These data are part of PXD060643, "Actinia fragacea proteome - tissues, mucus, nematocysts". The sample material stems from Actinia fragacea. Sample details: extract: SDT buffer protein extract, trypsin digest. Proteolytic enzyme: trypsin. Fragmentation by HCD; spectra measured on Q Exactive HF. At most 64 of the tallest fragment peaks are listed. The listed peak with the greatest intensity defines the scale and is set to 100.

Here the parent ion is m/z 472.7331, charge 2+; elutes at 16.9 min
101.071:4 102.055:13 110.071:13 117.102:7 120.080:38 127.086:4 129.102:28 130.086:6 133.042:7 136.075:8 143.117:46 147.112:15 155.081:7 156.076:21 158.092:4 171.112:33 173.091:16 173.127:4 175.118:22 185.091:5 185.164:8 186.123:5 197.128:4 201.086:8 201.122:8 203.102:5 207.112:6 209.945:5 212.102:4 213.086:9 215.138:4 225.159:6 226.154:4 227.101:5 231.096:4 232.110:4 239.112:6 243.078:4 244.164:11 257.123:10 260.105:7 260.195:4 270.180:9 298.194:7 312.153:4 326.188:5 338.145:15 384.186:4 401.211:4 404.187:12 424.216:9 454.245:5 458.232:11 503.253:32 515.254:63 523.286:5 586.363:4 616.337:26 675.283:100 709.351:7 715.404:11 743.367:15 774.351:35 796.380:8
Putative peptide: GLVC[Carbamidomethyl]GGPER, 0.99
Elemental formula: C38H65N13O13S; Share of listed intensity explained: 48%; Protein match: Integrin beta (LOC116295643, A0A6P8I3A9); Observed mass: 943.452 Da; Stretches of unproven order: G1-L2, P7-E8
Labelled peaks: 675.283 y6, 515.254 y5, 143.117 a2, 774.351 y7, 171.112 b2, 175.118 y1, 338.145 y6^2, 102.055 imm. E, 458.232 y4, 270.180 b3, 155.081 internal-GP, 260.105 internal-VC[Carbamidomethyl], 133.042 imm. C(cam), 227.101 internal-PE, 401.211 y3, 212.102 internal-GGP, 158.092 y1-NH3, 384.186 y3-NH3, 127.086 internal-GP-CO, 232.110 internal-VC[Carbamidomethyl]-CO